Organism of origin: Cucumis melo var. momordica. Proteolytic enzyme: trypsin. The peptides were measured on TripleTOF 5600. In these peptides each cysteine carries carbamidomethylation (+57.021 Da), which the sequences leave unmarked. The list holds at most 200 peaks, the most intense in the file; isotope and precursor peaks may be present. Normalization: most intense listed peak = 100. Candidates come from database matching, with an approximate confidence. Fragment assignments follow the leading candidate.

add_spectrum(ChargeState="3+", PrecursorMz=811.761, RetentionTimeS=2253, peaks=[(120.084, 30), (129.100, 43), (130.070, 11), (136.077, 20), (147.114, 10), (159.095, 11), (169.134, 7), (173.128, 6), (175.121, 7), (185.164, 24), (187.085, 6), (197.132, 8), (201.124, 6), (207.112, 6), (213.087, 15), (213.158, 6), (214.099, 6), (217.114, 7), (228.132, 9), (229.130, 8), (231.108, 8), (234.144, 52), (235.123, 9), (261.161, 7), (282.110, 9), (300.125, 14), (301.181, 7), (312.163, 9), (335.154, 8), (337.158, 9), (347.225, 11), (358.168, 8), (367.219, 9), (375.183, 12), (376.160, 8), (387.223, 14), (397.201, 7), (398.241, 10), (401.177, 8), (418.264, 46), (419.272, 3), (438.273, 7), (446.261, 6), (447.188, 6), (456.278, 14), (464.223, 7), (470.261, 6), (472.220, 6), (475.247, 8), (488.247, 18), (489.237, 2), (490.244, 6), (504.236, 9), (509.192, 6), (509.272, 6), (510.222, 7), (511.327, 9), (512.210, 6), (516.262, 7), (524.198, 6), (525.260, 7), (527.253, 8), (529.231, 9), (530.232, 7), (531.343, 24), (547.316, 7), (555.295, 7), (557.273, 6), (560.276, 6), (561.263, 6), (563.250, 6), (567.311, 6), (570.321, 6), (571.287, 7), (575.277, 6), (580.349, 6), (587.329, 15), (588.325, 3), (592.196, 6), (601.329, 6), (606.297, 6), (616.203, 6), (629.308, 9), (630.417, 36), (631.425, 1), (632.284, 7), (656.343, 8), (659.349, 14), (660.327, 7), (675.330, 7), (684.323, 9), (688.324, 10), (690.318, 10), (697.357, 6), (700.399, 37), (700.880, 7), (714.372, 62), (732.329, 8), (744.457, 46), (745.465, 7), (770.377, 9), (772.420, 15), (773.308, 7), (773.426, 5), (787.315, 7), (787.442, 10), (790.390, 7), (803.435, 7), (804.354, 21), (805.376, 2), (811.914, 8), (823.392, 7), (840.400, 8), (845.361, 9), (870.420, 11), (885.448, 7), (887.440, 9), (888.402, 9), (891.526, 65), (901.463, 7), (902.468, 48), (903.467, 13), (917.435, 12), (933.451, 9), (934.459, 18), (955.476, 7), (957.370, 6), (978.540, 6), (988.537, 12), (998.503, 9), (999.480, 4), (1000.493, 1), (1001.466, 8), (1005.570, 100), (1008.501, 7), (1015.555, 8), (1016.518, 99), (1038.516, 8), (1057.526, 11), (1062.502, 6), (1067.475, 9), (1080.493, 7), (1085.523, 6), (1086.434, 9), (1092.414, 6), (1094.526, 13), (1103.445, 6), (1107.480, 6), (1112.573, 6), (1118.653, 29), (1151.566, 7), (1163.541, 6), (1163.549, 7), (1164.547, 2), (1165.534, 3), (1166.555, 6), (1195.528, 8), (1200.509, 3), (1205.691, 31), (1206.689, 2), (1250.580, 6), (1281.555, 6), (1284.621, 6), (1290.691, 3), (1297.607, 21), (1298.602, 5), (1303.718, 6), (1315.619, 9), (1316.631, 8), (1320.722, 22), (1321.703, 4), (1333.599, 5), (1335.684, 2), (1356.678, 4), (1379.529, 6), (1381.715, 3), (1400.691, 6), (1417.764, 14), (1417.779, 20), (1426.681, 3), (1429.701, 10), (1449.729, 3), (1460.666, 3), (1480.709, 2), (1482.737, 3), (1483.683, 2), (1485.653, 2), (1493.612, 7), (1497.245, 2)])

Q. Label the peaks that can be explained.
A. 120.084 [F immonium], 129.100 [y1-H2O], 147.114 [y1], 185.164 [a2], 201.124 [y4-NH3 2+], 213.087 [int PD], 213.158 [b2], 217.114 [y2-NH3], 228.132 [int LN], 234.144 [y2], 347.225 [y3], 376.160 [int NFN], 398.241 [int NVIA], 418.264 [y4], 438.273 [b4-H2O], 446.261 [y8 2+], 447.188 [int DMIS], 456.278 [b4], 531.343 [y5], 557.273 [b10 2+], 587.329 [b5], 630.417 [y6], 631.425 [y6 isotope], 700.399 [b6], 700.880 [y13-NH3 2+], 744.457 [y7], 745.465 [y7 isotope], 787.442 [b7], 885.448 [b8-NH3], 891.526 [y8], 902.468 [b8], 903.467 [b8 isotope], 988.537 [y9-NH3], 998.503 [b9-H2O], 999.480 [b9-NH3], 1005.570 [y9], 1008.501 [b18 2+], 1016.518 [b9], 1038.516 [y19-NH3 2+], 1118.653 [y10], 1205.691 [y11], 1206.689 [y11 isotope], 1297.607 [b12-H2O], 1298.602 [b12-H2O isotope], 1315.619 [b12], 1316.631 [b12 isotope], 1320.722 [y12], 1417.764 [y13]

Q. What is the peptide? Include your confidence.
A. VIKDMISDNPDSLNFNVIAISK
ID confidence: 99%

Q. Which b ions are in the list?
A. b2, b4, b5, b6, b7, b8, b9, b10, b12 and b18.